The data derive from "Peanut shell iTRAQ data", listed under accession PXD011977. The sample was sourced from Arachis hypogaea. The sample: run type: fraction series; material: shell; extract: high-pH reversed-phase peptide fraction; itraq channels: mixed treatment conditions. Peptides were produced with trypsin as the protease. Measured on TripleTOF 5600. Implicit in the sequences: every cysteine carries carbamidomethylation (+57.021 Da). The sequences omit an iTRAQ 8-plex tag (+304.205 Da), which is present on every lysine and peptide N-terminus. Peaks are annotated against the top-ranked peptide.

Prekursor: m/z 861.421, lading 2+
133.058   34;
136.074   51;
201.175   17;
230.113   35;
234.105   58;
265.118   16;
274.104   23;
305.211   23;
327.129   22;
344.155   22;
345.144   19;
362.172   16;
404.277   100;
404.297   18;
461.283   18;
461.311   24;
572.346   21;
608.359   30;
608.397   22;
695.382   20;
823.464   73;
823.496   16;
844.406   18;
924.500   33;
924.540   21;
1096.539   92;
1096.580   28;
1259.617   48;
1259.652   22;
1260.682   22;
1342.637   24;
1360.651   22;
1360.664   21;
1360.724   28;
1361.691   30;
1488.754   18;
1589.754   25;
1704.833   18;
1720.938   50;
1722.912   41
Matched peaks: 404.277: b1, 1096.539: b9, 823.464: b6, 234.105: y2, 136.074: immonium Y, 1259.617: b10, 230.113: internal-TQ, 924.500: b7, 1589.754: b13, 1342.637: b11-18, 461.311: b2, 274.104: internal-TGD, 305.211: tag ion, 344.155: y3-18, 1360.664: b11, 345.144: y3-17, 1488.754: b12, 265.118: internal-YT, 362.172: y3
Shortlist:
1. VGFSGATGDYTQTN (confident)
Mods: only the fixed ones
Calculated mass: 1720.8211 Da
Matched intensity: 58%
Protein: Legume lectin domain-containing protein (Ahy_B09g098661, A0A444XRU7)
Organism: Arachis hypogaea
Measured neutral mass: 1720.827 Da